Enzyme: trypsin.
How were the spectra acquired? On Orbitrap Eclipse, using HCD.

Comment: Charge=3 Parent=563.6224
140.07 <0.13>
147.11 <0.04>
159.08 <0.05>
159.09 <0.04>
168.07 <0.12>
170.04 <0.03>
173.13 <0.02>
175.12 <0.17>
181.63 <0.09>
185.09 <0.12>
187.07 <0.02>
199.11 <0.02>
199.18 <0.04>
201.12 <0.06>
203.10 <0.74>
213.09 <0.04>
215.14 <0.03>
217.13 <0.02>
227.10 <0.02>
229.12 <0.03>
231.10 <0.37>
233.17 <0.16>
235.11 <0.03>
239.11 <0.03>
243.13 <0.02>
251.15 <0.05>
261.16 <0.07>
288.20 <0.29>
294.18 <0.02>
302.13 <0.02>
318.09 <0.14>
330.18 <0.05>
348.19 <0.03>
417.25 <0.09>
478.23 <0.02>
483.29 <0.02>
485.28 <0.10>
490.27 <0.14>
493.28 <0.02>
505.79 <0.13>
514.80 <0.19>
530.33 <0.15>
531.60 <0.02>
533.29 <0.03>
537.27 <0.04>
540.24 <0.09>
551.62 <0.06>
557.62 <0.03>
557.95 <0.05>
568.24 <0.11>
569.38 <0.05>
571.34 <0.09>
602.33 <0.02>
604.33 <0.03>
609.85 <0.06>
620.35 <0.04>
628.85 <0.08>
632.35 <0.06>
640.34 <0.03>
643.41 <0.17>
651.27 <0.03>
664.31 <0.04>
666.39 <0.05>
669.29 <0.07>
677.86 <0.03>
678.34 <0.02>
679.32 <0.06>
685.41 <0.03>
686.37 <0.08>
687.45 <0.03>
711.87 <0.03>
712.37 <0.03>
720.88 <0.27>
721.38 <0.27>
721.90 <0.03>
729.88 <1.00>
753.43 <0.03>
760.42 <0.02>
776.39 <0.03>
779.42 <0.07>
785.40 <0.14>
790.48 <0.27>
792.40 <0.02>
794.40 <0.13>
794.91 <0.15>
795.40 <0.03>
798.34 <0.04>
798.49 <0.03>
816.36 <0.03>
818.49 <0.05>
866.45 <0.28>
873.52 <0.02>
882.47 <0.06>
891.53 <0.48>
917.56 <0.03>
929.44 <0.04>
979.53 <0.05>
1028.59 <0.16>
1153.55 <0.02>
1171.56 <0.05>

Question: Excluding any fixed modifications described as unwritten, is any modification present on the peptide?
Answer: No, none to report.

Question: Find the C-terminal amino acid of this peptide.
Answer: Arginine, symbol R.

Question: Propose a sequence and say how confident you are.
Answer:
* TESDDLHTFLLEIR, probability 99%

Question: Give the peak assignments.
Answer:
  175.12 y1
  288.20 y2
  417.25 y3
  530.33 y4
  643.41 y5
  790.48 y6
  891.53 y7
  1028.59 y8
  514.80 y8^2
  571.34 y9^2
  628.85 y10^2
  686.37 y11^2
  729.88 y12^2
  794.40 y13^2
  231.10 b2
  873.52 y7-H2O
  505.79 y8-H2O^2
  720.88 y12-H2O^2
  785.40 y13-H2O^2
  213.09 b2-H2O
  203.10 a2
  557.62 parent-H2O^3
  201.12 int(DL-CO)
  215.14 int(LE-CO)
  229.12 int(DL)
  233.17 int(FL-CO)
  239.11 int(HT)
  243.13 int(LE)
  251.15 int(LH)
  261.16 int(FL)
  318.09 int(SDD)
  557.95 parent-H2O^3 iso1
  721.38 y12-H2O^2 iso1
  794.91 y13^2 iso1

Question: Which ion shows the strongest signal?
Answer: At m/z 729.88 the ion is y12^2, which denotes the last 12 residues (SDDLHTFLLEIR), charge 2+.